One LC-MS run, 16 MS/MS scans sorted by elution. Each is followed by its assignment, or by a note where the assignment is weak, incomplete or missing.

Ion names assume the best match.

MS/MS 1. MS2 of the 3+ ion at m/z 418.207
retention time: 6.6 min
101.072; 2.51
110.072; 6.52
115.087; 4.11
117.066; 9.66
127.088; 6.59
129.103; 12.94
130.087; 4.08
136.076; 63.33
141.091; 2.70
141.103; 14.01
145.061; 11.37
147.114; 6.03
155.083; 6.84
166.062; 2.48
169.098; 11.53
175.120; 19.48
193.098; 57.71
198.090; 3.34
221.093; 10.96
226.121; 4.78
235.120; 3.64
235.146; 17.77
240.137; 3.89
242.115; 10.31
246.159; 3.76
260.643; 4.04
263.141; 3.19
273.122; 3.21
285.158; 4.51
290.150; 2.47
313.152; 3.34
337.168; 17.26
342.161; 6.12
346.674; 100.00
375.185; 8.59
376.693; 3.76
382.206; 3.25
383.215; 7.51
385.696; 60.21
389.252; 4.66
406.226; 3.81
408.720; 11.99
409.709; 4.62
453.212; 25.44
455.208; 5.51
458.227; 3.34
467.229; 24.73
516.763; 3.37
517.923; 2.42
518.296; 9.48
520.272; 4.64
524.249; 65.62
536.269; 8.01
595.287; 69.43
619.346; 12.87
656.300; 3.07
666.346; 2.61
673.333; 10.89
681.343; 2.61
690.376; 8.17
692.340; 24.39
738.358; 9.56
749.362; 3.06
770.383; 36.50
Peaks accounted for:
| m/z | ion |
|---|---|
| 110.072 | immonium H |
| 136.076 | immonium Y |
| 175.120 | y_1 |
| 193.098 | a_2 |
| 221.093 | b_2 |
| 246.159 | y_2 |
| 260.643 | y_4++ |
| 337.168 | y_5++ |
| 383.215 | y_3 |
| 385.696 | y_6++ |
| 467.229 | y_7++ |
| 516.763 | y_8++ |
| 520.272 | y_4 |
| 656.300 | y_5-NH3 |
| 673.333 | y_5 |
| 770.383 | y_6 |
Candidate: GYVYPH[Oxidation]HHAR [60%]; alternatively GYVYPHH[Oxidation]HAR [10%]
These differ only in where the modification sits.

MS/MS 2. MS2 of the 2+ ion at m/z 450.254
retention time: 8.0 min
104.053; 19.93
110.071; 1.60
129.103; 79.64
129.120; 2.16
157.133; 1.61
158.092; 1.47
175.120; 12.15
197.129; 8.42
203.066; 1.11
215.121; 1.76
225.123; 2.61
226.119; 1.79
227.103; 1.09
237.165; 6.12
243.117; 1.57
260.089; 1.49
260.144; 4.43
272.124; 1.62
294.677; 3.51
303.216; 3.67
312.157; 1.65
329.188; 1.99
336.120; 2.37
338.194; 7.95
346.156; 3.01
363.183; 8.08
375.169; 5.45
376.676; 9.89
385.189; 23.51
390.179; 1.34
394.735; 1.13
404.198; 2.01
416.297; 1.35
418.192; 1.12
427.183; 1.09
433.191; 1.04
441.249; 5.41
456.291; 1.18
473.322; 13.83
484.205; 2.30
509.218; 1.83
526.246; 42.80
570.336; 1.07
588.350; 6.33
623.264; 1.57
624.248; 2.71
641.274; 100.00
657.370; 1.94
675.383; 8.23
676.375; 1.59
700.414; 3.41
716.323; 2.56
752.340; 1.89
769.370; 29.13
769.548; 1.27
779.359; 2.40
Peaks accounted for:
| m/z | ion |
|---|---|
| 158.092 | y_1-NH3 |
| 175.120 | y_1 |
| 197.129 | a_2 |
| 225.123 | b_2 |
| 237.165 | y_4++ |
| 260.089 | int SDG |
| 294.677 | y_5++ |
| 303.216 | y_2 |
| 312.157 | b_3 |
| 329.188 | y_6-H2O++ |
| 338.194 | y_6++ |
| 394.735 | y_7++ |
| 416.297 | y_3 |
| 427.183 | b_4 |
| 441.249 | precursor-H2O++ |
| 456.291 | y_4-NH3 |
| 473.322 | y_4 |
| 484.205 | b_5 |
| 570.336 | y_5-H2O |
| 588.350 | y_5 |
| 657.370 | y_6-H2O |
| 675.383 | y_6 |
Candidate: [Glu->pyro-Glu]-ELSDGLKR [85%]
Intensity explained: 21%; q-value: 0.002; Protein match: ATPase associated with various cellular activities AAA 5 (DEACI_0222, A0A8S0X701)

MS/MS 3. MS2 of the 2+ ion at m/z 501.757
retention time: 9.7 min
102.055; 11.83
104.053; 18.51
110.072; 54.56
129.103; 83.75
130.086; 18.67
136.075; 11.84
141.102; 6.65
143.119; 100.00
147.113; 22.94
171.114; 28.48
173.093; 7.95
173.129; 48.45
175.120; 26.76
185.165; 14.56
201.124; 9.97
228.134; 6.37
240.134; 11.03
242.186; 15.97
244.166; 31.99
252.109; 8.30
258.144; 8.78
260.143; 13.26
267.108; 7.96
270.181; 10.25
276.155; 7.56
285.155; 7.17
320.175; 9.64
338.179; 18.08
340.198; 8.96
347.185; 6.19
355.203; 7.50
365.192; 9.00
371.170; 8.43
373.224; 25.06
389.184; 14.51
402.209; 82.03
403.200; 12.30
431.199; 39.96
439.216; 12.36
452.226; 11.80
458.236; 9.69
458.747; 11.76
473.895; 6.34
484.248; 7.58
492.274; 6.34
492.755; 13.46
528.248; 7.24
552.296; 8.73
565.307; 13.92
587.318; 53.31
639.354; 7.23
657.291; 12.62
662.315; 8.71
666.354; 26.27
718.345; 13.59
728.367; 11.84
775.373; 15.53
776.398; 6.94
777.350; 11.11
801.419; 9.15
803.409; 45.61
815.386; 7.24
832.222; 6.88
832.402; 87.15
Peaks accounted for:
| m/z | ion |
|---|---|
| 104.053 | immonium M |
| 129.103 | y_1-H2O |
| 130.086 | y_1-NH3 |
| 143.119 | a_2 |
| 147.113 | y_1 |
| 171.114 | b_2 |
| 228.134 | b_3 |
| 244.166 | y_2 |
| 285.155 | b_4 |
| 355.203 | y_3-NH3 |
| 492.755 | precursor-H2O++ |
| 587.318 | y_6 |
| 775.373 | y_8 |
| 832.402 | y_9 |
Candidate: GLGGMSGAQPK [99%]
Intensity explained: 39%; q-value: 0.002; Protein match: Urocanate hydratase (hutU, A0A8S0W209)

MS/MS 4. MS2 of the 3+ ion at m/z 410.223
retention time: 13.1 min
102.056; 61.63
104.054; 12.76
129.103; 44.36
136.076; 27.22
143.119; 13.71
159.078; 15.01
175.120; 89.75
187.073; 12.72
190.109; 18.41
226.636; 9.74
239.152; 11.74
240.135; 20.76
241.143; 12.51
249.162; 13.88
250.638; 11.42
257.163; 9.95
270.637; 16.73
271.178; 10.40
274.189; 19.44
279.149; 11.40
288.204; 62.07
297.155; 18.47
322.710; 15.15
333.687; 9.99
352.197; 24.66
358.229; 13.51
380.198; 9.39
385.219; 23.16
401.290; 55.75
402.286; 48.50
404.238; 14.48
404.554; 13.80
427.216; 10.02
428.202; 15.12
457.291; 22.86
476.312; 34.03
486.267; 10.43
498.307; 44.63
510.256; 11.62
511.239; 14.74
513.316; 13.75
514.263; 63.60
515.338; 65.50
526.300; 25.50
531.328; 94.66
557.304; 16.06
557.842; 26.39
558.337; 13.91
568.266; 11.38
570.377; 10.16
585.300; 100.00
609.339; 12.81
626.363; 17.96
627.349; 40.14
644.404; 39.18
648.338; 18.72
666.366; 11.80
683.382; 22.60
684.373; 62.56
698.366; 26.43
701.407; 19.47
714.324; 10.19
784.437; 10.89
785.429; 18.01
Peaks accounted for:
| m/z | ion |
|---|---|
| 102.056 | immonium E |
| 104.054 | immonium M |
| 175.120 | y_1 |
| 239.152 | b_2-H2O |
| 240.135 | b_2-NH3 |
| 257.163 | b_2 |
| 271.178 | y_2-NH3 |
| 288.204 | y_2 |
| 297.155 | b_3-NH3 |
| 401.290 | y_3 |
| 404.554 | precursor-NH3+++ |
| 427.216 | b_4-H2O |
| 428.202 | b_4-NH3 |
| 498.307 | y_4-NH3 |
| 510.256 | b_5-H2O |
| 511.239 | b_5-NH3 |
| 515.338 | y_4 |
| 568.266 | b_6-NH3 |
| 626.363 | y_5-H2O |
| 627.349 | y_5-NH3 |
| 683.382 | y_6-H2O |
| 684.373 | y_6-NH3 |
| 701.407 | y_6 |
| 714.324 | b_7 |
| 784.437 | y_7 |
Candidate: QKGMT[Dehydrated]GENLLR [80%]; alternatively QKGMTGE[Dehydrated]NLLR [5%]
These differ only in where the modification sits.
Protein match: Small ribosomal subunit protein uS4 (rpsD, A0A8S0XVB0)

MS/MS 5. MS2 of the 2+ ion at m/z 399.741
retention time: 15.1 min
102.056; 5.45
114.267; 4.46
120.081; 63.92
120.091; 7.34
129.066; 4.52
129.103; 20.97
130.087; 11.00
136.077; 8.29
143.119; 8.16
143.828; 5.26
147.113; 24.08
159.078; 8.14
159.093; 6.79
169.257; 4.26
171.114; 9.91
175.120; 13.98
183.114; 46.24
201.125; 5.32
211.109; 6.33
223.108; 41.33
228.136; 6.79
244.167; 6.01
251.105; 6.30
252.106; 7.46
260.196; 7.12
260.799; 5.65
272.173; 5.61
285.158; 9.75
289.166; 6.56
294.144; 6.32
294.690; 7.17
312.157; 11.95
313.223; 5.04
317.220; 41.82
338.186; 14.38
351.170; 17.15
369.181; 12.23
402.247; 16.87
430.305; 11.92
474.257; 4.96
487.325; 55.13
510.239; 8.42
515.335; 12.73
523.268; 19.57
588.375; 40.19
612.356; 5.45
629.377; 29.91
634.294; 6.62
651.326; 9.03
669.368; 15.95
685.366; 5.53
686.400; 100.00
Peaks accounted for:
| m/z | ion |
|---|---|
| 102.056 | immonium E |
| 129.103 | y_1-H2O |
| 130.087 | y_1-NH3 |
| 147.113 | y_1 |
| 183.114 | a_2 |
| 211.109 | b_2 |
| 228.136 | int GLG |
| 244.167 | y_5++ |
| 260.196 | y_2 |
| 294.144 | b_3-H2O |
| 294.690 | y_6++ |
| 312.157 | b_3 |
| 317.220 | y_3 |
| 351.170 | b_4-H2O |
| 369.181 | b_4 |
| 430.305 | y_4 |
| 487.325 | y_5 |
| 588.375 | y_6 |
Candidate: [Glu->pyro-Glu]-EVTGLGLK [75%]

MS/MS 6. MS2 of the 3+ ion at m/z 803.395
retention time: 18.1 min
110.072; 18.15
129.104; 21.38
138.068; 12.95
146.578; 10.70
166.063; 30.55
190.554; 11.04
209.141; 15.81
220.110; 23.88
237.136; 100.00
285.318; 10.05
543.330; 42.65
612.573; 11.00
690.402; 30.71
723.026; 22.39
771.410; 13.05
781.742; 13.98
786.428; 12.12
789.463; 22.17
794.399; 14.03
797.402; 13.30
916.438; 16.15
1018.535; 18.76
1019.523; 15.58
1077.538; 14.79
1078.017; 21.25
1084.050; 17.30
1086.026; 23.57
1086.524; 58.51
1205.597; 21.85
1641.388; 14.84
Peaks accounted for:
| m/z | ion |
|---|---|
| 110.072 | immonium H |
| 209.141 | a_2 |
| 237.136 | b_2 |
| 543.330 | y_5 |
| 690.402 | y_6 |
| 789.463 | y_7 |
| 797.402 | precursor-NH3+++ |
| 1018.535 | y_9 |
| 1086.026 | y_20++ |
| 1086.524 | y_20++ 13C |
Candidate: VHPNSHVNMGQSTNDVFPTAVR at M+1 [35%]; alternatively VHPN[Deamidated]SHVNMGQSTNDVFPTAVR [5%]; alternatively VHPNSHVNMGQSTN[Deamidated]DVFPTAVR [5%]; alternatively VHPNSHVN[Deamidated]MGQSTNDVFPTAVR [5%]
Deamidation and a 13C precursor both add about 1 Da.

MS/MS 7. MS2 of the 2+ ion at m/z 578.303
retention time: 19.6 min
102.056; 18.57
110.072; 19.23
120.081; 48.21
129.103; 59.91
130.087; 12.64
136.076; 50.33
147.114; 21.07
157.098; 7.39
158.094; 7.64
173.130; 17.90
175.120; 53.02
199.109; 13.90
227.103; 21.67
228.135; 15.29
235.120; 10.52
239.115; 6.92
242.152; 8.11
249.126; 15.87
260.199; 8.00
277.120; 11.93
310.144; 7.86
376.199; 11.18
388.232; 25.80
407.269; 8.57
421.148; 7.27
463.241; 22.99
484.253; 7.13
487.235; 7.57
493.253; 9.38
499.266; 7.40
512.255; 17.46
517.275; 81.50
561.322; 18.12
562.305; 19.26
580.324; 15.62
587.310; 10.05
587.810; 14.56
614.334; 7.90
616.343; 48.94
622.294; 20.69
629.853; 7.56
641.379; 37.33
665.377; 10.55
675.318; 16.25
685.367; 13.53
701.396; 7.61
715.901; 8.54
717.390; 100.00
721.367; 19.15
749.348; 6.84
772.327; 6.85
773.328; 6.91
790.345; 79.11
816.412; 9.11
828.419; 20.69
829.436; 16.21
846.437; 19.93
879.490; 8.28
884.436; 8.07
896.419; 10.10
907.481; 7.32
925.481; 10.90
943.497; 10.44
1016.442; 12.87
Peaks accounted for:
| m/z | ion |
|---|---|
| 102.056 | immonium E |
| 110.072 | immonium H |
| 120.081 | immonium F |
| 129.103 | y_1-H2O |
| 130.087 | y_1-NH3 |
| 147.114 | y_1 |
| 249.126 | a_2 |
| 260.199 | y_2 |
| 277.120 | b_2 |
| 407.269 | y_3 |
| 641.379 | y_5 |
| 749.348 | b_6 |
| 879.490 | y_7 |
| 896.419 | b_7 |
Candidate: FETHPHFLK [75%]

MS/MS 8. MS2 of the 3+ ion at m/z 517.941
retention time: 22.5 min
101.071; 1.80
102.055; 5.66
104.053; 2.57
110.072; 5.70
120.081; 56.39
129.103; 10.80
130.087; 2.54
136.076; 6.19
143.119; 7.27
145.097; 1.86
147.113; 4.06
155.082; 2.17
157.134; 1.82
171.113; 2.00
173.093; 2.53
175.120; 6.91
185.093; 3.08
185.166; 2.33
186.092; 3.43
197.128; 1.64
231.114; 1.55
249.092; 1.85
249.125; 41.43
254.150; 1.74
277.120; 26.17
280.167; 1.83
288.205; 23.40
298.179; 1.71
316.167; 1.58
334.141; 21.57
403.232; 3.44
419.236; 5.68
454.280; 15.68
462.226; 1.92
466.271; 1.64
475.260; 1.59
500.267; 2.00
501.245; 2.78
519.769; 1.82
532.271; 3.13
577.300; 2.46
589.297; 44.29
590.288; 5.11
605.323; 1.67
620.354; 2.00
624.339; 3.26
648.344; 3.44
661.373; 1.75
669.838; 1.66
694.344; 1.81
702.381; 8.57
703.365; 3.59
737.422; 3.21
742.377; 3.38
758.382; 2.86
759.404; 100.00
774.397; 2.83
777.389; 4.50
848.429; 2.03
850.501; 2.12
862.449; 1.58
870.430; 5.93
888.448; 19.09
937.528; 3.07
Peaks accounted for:
| m/z | ion |
|---|---|
| 101.071 | immonium Q |
| 102.055 | immonium E |
| 120.081 | immonium F |
| 129.103 | y_1-H2O |
| 130.087 | y_1-NH3 |
| 147.113 | y_1 |
| 316.167 | b_6-NH3++ |
| 462.226 | y_4 |
| 577.300 | b_5 |
| 590.288 | y_5 |
| 620.354 | a_6 |
| 648.344 | b_6 |
| 703.365 | y_6 |
| 774.397 | y_7 |
| 777.389 | b_7 |
| 848.429 | b_8 |
Candidate: TRATFAEALQDAEK at M+1 [75%]

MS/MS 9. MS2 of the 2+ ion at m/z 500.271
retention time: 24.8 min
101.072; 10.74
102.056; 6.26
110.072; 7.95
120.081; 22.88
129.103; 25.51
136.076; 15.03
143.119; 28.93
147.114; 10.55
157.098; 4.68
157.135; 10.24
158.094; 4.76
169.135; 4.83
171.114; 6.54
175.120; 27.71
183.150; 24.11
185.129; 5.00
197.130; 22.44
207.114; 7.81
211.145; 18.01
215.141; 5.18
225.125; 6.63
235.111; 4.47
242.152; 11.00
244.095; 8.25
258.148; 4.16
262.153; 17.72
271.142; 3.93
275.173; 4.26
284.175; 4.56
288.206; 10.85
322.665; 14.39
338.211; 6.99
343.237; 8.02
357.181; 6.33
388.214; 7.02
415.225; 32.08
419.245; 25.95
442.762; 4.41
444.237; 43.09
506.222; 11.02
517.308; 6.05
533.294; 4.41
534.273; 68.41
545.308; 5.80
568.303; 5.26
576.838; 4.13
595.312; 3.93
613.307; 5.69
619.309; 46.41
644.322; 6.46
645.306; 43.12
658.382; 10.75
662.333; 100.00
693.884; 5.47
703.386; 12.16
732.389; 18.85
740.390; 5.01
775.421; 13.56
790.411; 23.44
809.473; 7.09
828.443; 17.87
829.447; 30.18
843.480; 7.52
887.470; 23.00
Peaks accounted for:
| m/z | ion |
|---|---|
| 101.072 | immonium Q |
| 102.056 | immonium E |
| 158.094 | y_1-NH3 |
| 175.120 | y_1 |
| 197.130 | a_2 |
| 207.114 | b_2-H2O |
| 225.125 | b_2 |
| 288.206 | y_2 |
| 322.665 | y_5-H2O++ |
| 338.211 | b_3 |
| 357.181 | int IQD |
| 388.214 | y_6++ |
| 419.245 | y_3 |
| 534.273 | y_4 |
| 644.322 | y_5-H2O |
| 645.306 | y_5-NH3 |
| 662.333 | y_5 |
| 775.421 | y_6 |
Candidate: [Glu->pyro-Glu]-EIIQDMIR [70%]

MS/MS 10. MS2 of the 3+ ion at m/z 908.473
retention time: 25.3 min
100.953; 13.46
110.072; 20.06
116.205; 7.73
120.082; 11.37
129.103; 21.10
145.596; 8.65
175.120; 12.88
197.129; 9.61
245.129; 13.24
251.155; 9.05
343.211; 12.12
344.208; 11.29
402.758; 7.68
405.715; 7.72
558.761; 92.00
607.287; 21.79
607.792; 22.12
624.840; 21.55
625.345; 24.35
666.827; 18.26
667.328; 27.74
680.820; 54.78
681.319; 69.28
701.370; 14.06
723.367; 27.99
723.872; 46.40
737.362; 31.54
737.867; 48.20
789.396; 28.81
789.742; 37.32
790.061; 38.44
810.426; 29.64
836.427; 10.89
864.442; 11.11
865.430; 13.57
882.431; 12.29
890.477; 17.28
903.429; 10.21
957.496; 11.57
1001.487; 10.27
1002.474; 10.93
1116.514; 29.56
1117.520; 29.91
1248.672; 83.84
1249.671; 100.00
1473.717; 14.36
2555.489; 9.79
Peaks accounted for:
| m/z | ion |
|---|---|
| 110.072 | immonium H |
| 120.082 | immonium F |
| 175.120 | y_1 |
| 405.715 | y_8++ |
| 558.761 | b_10++ |
| 607.287 | b_11++ |
| 607.792 | b_11++ 13C |
| 624.840 | y_12++ |
| 625.345 | y_12++ 13C |
| 680.820 | b_12++ |
| 681.319 | b_12++ 13C |
| 701.370 | b_7 |
| 737.362 | b_13++ |
| 737.867 | b_13++ 13C |
| 810.426 | y_8 |
| 1001.487 | b_9 |
| 1116.514 | b_10 |
| 1117.520 | b_10 13C |
| 1248.672 | y_12 |
| 1249.671 | y_12 13C |
| 1473.717 | b_13 |
Candidate: REGATVSYHDPFIPVIEPHGGSTVR at M+2 [90%]
Intensity explained: 63%; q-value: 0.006; Protein match: UDP-N-acetyl-D-glucosamine 6-dehydrogenase (DEACI_0263, A0A8S0XUQ6)

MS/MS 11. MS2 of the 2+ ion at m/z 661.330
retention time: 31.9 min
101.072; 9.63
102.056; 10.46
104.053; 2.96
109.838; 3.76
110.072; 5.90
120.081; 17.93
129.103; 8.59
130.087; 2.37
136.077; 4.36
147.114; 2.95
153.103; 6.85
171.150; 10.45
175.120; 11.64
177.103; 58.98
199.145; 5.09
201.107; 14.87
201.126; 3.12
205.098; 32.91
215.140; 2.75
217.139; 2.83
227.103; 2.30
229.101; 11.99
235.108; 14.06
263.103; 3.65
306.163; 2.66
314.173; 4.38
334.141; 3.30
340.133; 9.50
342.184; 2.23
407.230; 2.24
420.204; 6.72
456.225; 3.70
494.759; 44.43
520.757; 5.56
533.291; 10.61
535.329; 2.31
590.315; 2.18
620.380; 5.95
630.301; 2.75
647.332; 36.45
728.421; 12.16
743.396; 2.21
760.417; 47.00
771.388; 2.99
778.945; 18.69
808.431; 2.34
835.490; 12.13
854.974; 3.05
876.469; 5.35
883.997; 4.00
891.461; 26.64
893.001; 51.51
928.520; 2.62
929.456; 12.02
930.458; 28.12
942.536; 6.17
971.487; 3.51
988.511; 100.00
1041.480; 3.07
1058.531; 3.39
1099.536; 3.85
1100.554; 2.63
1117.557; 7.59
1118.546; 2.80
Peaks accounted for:
| m/z | ion |
|---|---|
| 102.056 | immonium E |
| 104.053 | immonium M |
| 120.081 | immonium F |
| 175.120 | y_1 |
| 177.103 | a_2 |
| 201.107 | int PM-CO |
| 205.098 | b_2 |
| 227.103 | int EP |
| 229.101 | int PM |
| 306.163 | y_2 |
| 334.141 | b_3 |
| 342.184 | int PML |
| 420.204 | y_3 |
| 494.759 | y_8++ |
| 533.291 | y_4 |
| 630.301 | y_5-NH3 |
| 647.332 | y_5 |
| 743.396 | y_6-NH3 |
| 760.417 | y_6 |
| 891.461 | y_7 |
| 971.487 | y_8-NH3 |
| 988.511 | y_8 |
| 1099.536 | y_9-H2O |
| 1117.557 | y_9 |
Candidate: GFEPMLNLNMR [99%]
Intensity explained: 61%; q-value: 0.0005; Protein match: Nicotinate-nucleotide--dimethylbenzimidazole phosphoribosyltransferase (cobT, A0A8S0XBY8)

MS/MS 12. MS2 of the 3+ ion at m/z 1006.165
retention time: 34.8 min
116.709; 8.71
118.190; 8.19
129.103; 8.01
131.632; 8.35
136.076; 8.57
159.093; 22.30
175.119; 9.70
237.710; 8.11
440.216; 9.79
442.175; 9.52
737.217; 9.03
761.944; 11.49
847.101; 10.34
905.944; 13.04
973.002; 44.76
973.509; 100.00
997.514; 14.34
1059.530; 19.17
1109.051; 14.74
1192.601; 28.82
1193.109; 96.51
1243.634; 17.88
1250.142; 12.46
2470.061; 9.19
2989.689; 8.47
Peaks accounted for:
| m/z | ion |
|---|---|
| 136.076 | immonium Y |
| 159.093 | immonium W |
| 175.119 | y_1 |
| 440.216 | int PAVGD |
| 442.175 | b_4-H2O |
| 973.509 | y_18++ |
| 1059.530 | y_20++ |
| 1109.051 | y_21++ |
| 1193.109 | y_23++ |
| 1243.634 | y_24++ |
Candidate: DASWATPAVGDPGYGEVEGGKN[Deamidated]GWQIVVR [40%]

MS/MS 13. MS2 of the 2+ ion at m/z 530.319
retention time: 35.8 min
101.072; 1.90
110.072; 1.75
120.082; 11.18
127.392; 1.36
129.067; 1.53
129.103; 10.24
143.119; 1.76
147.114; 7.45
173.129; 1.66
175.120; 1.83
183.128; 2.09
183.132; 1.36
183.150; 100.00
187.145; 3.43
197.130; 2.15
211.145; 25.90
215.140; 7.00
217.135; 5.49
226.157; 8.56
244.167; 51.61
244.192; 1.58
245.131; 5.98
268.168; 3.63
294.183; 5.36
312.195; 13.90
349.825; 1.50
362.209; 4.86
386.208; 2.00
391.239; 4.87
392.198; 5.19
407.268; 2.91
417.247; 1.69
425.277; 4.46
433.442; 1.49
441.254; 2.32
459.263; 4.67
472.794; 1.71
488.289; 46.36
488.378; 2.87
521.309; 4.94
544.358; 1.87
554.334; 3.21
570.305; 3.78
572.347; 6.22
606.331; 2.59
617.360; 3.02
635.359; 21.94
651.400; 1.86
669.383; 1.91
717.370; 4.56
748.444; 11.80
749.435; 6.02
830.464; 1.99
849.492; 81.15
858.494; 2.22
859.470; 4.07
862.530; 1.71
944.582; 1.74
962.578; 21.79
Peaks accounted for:
| m/z | ion |
|---|---|
| 120.082 | immonium F |
| 129.103 | y_1-H2O |
| 147.114 | y_1 |
| 183.150 | a_2 |
| 187.145 | int IT-CO |
| 197.130 | int IT-H2O |
| 211.145 | b_2 |
| 215.140 | int IT |
| 217.135 | int FP-CO |
| 226.157 | y_2-H2O |
| 244.167 | y_2 |
| 245.131 | int FP |
| 294.183 | b_3-H2O |
| 312.195 | b_3 |
| 362.209 | int TLF |
| 391.239 | y_3 |
| 392.198 | int FPF |
| 407.268 | b_4-H2O |
| 425.277 | b_4 |
| 459.263 | int TLFP |
| 488.289 | y_4 |
| 521.309 | precursor-H2O++ |
| 554.334 | b_5-H2O |
| 572.347 | b_5 |
| 635.359 | y_5 |
| 748.444 | y_6 |
| 849.492 | y_7 |
| 962.578 | y_8 |
Candidate: PITLFPFPK [99%]
Intensity explained: 87%; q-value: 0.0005; Protein match: Ketoisovalerate oxidoreductase subunit VorB (DEACI_2534, A0A8S0W3Y4)

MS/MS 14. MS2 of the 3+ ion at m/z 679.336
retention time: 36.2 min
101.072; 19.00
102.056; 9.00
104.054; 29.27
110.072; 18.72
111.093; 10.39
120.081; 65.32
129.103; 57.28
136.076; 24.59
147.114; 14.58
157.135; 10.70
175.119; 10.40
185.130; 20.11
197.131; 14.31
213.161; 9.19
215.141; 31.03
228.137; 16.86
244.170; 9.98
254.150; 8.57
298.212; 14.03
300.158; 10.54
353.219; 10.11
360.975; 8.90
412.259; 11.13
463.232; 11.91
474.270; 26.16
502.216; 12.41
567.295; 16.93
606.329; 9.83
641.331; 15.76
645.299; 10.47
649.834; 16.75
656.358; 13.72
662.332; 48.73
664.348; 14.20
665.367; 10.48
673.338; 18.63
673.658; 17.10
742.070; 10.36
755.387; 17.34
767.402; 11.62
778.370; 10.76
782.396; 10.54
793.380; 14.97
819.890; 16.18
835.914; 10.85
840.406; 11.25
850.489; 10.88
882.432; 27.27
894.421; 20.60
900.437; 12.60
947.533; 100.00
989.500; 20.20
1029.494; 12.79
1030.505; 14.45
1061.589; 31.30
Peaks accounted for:
| m/z | ion |
|---|---|
| 101.072 | immonium Q |
| 102.056 | a_1 |
| 104.054 | immonium M |
| 120.081 | immonium F |
| 129.103 | y_1-H2O |
| 147.114 | y_1 |
| 215.141 | a_2 |
| 300.158 | b_3 |
| 463.232 | y_4 |
| 645.299 | y_6-NH3 |
| 656.358 | b_6 |
| 662.332 | y_6 |
| 673.338 | precursor-H2O+++ |
| 673.658 | precursor-NH3+++ |
| 767.402 | b_7 |
| 778.370 | b_14-H2O++ |
| 793.380 | y_7 |
| 882.432 | b_8 |
| 894.421 | y_8 |
| 989.500 | y_9-H2O |
| 1029.494 | b_9 |
| 1030.505 | b_9 13C |
Candidate: ELGVKEE[Dehydrated]DFLTMAQNAMK [20%]; alternatively ELGVKEEDFLT[Dehydrated]MAQNAMK [20%]; alternatively ELGVKEED[Dehydrated]FLTMAQNAMK [15%]; alternatively ELGVKE[Dehydrated]EDFLTMAQNAMK [10%]
These differ only in where the modification sits.

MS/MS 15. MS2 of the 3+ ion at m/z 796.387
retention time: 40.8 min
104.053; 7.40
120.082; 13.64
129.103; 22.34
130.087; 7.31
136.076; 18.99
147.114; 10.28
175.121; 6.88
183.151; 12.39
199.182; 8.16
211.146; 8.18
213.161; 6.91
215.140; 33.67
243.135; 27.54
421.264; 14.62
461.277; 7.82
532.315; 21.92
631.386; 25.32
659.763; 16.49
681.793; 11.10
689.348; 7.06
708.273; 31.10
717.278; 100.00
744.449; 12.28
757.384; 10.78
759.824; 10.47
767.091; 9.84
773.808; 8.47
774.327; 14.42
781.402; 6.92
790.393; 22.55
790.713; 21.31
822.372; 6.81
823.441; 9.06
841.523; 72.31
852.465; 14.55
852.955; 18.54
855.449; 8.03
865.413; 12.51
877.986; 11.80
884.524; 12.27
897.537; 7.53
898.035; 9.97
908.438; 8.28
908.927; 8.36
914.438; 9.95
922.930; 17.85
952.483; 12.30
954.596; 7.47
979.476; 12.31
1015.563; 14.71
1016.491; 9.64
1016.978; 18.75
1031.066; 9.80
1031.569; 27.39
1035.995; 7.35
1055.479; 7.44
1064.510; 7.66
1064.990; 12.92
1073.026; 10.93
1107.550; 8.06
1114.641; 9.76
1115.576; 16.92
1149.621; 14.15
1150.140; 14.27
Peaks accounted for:
| m/z | ion |
|---|---|
| 120.082 | immonium F |
| 129.103 | y_1-H2O |
| 130.087 | y_1-NH3 |
| 136.076 | immonium Y |
| 147.114 | y_1 |
| 215.140 | a_2 |
| 243.135 | b_2 |
| 421.264 | y_9++ |
| 461.277 | y_5 |
| 532.315 | y_6 |
| 631.386 | y_7 |
| 744.449 | y_8 |
| 790.393 | precursor-H2O+++ |
| 790.713 | precursor-NH3+++ |
| 841.523 | y_9 |
| 908.438 | y_17++ |
| 954.596 | y_10 |
| 1016.491 | y_19++ |
| 1064.510 | y_20-NH3++ |
| 1073.026 | y_20++ |
Candidate: ELLSEYEFPGDDIPIVAGSGLK with a calcium ion in place of two protons (+37.947 Da) (unlocalised) [40%]

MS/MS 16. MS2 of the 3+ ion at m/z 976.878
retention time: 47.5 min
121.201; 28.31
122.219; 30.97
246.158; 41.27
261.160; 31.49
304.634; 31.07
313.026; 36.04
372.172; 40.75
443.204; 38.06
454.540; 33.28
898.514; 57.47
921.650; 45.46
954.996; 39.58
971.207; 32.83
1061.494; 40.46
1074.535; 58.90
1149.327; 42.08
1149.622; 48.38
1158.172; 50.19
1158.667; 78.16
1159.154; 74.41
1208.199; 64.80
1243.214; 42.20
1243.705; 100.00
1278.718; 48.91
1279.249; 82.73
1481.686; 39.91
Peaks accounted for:
| m/z | ion |
|---|---|
| 246.158 | y_2 |
| 372.172 | b_3 |
| 443.204 | b_4 |
| 1149.622 | y_21-NH3++ |
| 1158.172 | y_21++ |
| 1158.667 | y_21++ 13C |
| 1243.214 | y_23++ |
| 1243.705 | y_23++ 13C |
| 1278.718 | y_24++ |
Candidate: AYHAAVEALVQAIAPWRPELIVGPEAR at M+1 [60%]

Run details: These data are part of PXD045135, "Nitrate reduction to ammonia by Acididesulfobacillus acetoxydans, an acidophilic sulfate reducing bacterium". The sample was taken from Acididesulfobacillus acetoxydans. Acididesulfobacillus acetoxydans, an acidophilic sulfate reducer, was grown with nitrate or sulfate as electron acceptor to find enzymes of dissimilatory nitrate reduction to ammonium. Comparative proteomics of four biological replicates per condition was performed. Conditions of this sample: strain: DSM 29876; material: cells; medium: anoxic basal medium with glycerol and yeast extract; time: mid-exponential phase; treatment: nitrate as electron acceptor (20 mM nitrate). Proteolysis was carried out with trypsin. MS instrument: Orbitrap Exploris 480 | fragmentation: HCD.